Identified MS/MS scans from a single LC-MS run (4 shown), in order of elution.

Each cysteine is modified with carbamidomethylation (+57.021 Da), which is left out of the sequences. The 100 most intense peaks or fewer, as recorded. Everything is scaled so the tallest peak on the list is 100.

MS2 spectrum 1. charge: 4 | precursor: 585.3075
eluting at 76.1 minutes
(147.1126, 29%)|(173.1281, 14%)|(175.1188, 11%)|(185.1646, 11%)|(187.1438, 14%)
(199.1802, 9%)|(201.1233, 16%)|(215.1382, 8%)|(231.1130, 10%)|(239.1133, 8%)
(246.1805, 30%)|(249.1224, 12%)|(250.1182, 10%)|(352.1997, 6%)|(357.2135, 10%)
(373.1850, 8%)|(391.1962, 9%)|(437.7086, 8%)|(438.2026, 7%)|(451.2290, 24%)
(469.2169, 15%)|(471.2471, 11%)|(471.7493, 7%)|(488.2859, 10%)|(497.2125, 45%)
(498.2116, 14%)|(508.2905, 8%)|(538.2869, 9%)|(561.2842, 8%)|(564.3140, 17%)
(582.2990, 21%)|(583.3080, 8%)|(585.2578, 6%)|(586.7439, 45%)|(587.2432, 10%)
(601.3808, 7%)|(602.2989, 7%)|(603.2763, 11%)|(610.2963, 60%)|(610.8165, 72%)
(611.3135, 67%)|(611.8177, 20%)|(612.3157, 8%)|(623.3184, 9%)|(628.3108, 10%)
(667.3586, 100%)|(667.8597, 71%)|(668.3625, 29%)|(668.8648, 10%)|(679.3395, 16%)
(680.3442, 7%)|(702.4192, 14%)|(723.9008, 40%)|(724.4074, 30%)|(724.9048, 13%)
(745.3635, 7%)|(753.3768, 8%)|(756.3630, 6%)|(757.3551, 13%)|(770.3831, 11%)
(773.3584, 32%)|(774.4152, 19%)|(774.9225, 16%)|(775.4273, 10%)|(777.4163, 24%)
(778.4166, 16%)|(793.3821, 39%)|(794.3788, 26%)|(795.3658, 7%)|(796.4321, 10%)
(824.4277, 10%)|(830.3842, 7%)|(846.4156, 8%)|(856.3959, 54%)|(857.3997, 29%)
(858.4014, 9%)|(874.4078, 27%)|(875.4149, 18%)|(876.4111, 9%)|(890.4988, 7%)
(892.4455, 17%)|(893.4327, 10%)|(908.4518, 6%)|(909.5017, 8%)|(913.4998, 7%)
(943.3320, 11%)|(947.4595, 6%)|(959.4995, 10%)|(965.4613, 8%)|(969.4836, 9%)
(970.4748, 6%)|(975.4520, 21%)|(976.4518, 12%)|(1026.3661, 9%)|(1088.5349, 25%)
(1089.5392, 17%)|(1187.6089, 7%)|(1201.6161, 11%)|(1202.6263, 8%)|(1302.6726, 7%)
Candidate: EFTHLYTLIVRPDNTYEVK - 99%
Chemical formula: C108H164N26O32
From protein: Calreticulin (CALR, P27797)
Precursor neutral mass: 2337.201 Da
Identified fragments: 147.1126 y1, 187.1438 int. TL-CO, 215.1382 int. TL, 239.1133 int. TH, 246.1805 y2, 249.1224 a2, 352.1997 int. THL, 357.2135 y3-H2O, 437.7086 b7-H2O^2, 497.2125 b4-H2O, 498.2116 b4-H2O M+1, 538.2869 y4, 561.2842 y9^2, 602.2989 y10-NH3^2, 610.2963 b5-H2O, 610.8165 y10^2, 611.3135 y10^2 M+1, 611.8177 y10^2 M+2, 612.3157 y10^2 M+3, 628.3108 b5, 667.3586 y11^2, 667.8597 y11^2 M+1, 668.3625 y11^2 M+2, 668.8648 y11^2 M+3, 723.9008 y12^2, 724.4074 y12^2 M+1, 724.9048 y12^2 M+2, 753.3768 y6, 773.3584 b6-H2O, 774.4152 y13^2, 774.9225 y13^2 M+1, 775.4273 y13^2 M+2, 874.4078 b7-H2O, 875.4149 b7-H2O M+1, 876.4111 b7-H2O M+2, 892.4455 b15-NH3^2, 947.4595 y8-H2O, 965.4613 y8

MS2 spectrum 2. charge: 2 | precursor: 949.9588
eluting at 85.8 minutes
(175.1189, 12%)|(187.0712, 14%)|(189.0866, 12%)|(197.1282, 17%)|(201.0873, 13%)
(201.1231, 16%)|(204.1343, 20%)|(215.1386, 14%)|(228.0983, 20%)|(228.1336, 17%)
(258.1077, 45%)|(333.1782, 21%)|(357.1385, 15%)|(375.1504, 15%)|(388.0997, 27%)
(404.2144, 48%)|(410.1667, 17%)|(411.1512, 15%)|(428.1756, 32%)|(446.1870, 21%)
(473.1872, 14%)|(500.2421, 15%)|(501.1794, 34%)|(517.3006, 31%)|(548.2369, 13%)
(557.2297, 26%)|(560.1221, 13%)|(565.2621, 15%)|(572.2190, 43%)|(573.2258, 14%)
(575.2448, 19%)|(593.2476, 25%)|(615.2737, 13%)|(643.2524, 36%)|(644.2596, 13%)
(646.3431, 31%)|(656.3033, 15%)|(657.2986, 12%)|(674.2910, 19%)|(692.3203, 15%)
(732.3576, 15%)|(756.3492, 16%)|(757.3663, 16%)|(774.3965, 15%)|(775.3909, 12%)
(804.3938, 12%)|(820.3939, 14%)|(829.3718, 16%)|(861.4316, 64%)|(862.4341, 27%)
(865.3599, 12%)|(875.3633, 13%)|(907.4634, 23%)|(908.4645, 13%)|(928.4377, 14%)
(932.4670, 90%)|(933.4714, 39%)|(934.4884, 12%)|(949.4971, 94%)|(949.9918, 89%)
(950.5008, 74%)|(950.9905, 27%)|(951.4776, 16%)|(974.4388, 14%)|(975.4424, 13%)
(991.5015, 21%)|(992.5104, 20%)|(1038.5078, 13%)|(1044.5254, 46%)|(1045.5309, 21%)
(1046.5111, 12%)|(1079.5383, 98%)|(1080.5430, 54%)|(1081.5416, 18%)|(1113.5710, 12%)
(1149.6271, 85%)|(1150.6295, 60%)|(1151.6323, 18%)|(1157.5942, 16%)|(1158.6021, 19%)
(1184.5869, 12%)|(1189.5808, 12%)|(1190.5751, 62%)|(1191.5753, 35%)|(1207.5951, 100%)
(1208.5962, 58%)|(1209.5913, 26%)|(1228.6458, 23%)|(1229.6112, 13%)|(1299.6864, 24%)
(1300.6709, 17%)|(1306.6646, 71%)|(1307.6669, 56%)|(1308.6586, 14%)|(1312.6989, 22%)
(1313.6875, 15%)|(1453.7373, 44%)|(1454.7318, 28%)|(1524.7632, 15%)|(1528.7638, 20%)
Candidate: STGEAFVQFASKEIAENA - 99%
Chemical formula: C83H127N21O30
From protein: Heterogeneous nuclear ribonucleoprotein H3 (HNRNPH3, P31942)
Precursor neutral mass: 1897.903 Da
Identified fragments: 187.0712 y2-NH3, 189.0866 b2, 228.0983 b3-H2O, 258.1077 int. GEA, 357.1385 b4-H2O, 375.1504 b4, 428.1756 b5-H2O, 446.1870 b5, 500.2421 y5-NH3, 565.2621 a6, 575.2448 b6-H2O, 593.2476 b6, 692.3203 b7, 757.3663 y7-NH3, 774.3965 y7, 820.3939 b8, 861.4316 y8, 862.4341 y8 M+1, 932.4670 y9, 933.4714 y9 M+1, 1079.5383 y10, 1080.5430 y10 M+1, 1081.5416 y10 M+2, 1189.5808 y11-H2O, 1190.5751 y11-NH3, 1191.5753 y11-NH3 M+1, 1207.5951 y11, 1208.5962 y11 M+1, 1209.5913 y11 M+2, 1306.6646 y12, 1307.6669 y12 M+1, 1453.7373 y13, 1454.7318 y13 M+1, 1524.7632 y14

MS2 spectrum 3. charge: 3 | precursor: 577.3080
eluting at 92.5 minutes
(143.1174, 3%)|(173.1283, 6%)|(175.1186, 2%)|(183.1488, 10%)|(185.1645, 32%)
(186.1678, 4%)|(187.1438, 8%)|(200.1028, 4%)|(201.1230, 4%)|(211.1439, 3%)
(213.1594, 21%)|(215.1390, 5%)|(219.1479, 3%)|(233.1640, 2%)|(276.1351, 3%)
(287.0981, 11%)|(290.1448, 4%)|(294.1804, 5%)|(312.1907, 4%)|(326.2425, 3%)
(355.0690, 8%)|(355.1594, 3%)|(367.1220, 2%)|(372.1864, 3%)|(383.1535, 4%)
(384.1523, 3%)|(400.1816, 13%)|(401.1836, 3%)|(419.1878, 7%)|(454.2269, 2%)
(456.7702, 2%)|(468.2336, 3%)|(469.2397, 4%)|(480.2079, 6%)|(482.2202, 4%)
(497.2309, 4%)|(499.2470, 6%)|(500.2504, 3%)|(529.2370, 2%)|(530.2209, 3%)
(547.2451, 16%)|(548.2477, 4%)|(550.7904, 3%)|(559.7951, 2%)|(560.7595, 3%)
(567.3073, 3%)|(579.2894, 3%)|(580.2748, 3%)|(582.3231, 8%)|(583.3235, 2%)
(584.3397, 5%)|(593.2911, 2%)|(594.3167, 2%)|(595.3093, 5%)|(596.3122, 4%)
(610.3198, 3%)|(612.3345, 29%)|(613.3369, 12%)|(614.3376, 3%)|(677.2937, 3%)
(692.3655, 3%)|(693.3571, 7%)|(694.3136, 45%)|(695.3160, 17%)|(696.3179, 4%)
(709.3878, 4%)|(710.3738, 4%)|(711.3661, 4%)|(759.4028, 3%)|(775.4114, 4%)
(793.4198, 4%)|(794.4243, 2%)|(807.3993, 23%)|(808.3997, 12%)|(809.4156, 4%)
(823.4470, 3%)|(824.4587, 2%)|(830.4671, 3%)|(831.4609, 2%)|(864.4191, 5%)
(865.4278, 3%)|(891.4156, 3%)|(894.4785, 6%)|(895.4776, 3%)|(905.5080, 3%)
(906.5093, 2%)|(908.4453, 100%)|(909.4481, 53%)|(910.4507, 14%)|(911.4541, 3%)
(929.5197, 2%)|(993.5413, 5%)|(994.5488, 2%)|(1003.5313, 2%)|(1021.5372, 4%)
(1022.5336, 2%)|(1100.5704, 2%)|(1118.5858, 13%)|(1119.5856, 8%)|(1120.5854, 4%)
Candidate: LVIN(+0.98)GNPITIFQERD - 98%
Chemical formula: C77H124N20O25
From protein: Glyceraldehyde-3-phosphate dehydrogenase (GAPDH, P04406)
Precursor neutral mass: 1728.902 Da
Identified fragments: 183.1488 int. PI-CO, 185.1645 a2, 186.1678 a2 M+1, 187.1438 int. IT-CO, 211.1439 int. PI, 213.1594 b2, 215.1390 int. IT, 276.1351 int. FQ, 287.0981 int. N(+0.98)GN, 290.1448 y2, 294.1804 int. PIT-H2O, 312.1907 int. PIT, 326.2425 b3, 384.1523 int. N(+0.98)GNP, 400.1816 int. IN(+0.98)GN, 401.1836 int. IN(+0.98)GN M+1, 419.1878 y3, 529.2370 y4-H2O, 530.2209 y4-NH3, 547.2451 y4, 548.2477 y4 M+1, 550.7904 y9-H2O^2, 559.7951 y9^2, 584.3397 a6, 595.3093 b6-NH3, 612.3345 b6, 613.3369 b6 M+1, 614.3376 b6 M+2, 677.2937 y5-NH3, 692.3655 b7-NH3, 694.3136 y5, 695.3160 y5 M+1, 696.3179 y5 M+2, 709.3878 b7, 807.3993 y6, 808.3997 y6 M+1, 891.4156 y7-NH3, 905.5080 b9-H2O, 906.5093 b9-H2O M+1, 908.4453 y7, 909.4481 y7 M+1, 910.4507 y7 M+2, 911.4541 y7 M+3, 1021.5372 y8, 1022.5336 y8 M+1, 1100.5704 y9-H2O, 1118.5858 y9, 1119.5856 y9 M+1, 1120.5854 y9 M+2

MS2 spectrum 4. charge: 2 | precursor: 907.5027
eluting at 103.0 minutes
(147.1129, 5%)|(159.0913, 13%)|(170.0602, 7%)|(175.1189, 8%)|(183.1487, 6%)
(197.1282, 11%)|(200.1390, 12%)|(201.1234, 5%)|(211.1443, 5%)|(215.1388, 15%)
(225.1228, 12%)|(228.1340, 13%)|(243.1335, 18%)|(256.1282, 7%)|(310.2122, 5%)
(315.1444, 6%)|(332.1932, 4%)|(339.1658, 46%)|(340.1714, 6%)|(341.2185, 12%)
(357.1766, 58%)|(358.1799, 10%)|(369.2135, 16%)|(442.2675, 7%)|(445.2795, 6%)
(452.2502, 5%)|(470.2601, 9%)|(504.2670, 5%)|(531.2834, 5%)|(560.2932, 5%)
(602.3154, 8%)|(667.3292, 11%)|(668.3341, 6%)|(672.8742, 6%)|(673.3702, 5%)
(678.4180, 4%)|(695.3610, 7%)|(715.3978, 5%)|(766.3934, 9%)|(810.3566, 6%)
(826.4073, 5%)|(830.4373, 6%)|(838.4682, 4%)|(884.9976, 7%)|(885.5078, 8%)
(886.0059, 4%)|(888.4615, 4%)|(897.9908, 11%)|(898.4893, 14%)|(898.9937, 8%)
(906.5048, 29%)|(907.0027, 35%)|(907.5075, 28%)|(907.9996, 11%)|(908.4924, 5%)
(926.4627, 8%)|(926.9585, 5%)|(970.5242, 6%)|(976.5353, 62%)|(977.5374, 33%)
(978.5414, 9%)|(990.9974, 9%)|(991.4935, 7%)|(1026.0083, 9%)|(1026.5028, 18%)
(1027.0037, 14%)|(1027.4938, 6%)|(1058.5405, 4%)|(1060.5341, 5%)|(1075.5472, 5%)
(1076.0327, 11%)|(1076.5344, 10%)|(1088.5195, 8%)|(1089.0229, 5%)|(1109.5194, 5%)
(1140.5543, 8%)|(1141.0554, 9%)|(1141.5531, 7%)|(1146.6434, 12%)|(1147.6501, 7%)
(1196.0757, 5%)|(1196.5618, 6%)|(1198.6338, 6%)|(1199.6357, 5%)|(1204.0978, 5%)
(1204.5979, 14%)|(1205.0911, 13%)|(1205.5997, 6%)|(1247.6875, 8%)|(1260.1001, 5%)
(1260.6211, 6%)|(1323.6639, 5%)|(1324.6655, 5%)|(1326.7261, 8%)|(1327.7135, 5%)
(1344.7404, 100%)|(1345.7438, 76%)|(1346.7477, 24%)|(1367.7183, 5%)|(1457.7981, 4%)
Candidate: ELNLPTGIPIVYELDK - 99%
Chemical formula: C84H136N18O26
Precursor neutral mass: 1812.991 Da
Identified fragments: 147.1129 y1, 183.1487 int. LP-CO, 200.1390 int. LN-CO, 211.1443 int. LP, 215.1388 a2, 225.1228 b2-H2O, 228.1340 int. LN, 243.1335 b2, 256.1282 int. PTG, 310.2122 int. PIV, 339.1658 b3-H2O, 340.1714 b3-H2O M+1, 341.2185 int. LNL, 357.1766 b3, 358.1799 b3 M+1, 369.2135 int. LPTG, 442.2675 a4, 452.2502 b4-H2O, 470.2601 b4, 504.2670 y4, 602.3154 int. PIVYE, 667.3292 y5, 668.3341 y5 M+1, 672.8742 y12^2, 673.3702 y12^2 M+1, 715.3978 int. PIVYEL, 766.3934 y6, 838.4682 b8, 898.4893 precursor-H2O^2, 898.9937 precursor-H2O^2 M+1, 976.5353 y8, 977.5374 y8 M+1, 978.5414 y8 M+2, 1146.6434 y10, 1147.6501 y10 M+1, 1247.6875 y11, 1326.7261 y12-H2O, 1344.7404 y12, 1345.7438 y12 M+1, 1346.7477 y12 M+2

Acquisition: The sample under study is from Homo sapiens. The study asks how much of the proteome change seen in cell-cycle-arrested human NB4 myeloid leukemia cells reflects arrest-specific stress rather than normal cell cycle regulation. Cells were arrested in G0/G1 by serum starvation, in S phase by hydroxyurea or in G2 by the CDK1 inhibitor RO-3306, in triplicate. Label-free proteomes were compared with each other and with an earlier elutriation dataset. Sample conditions: strain: NB4; material: cells; medium: RPMI-1640; method: label-free nanoLC-MS/MS, Q Exactive, Top10 HCD. The method of fragmentation was HCD.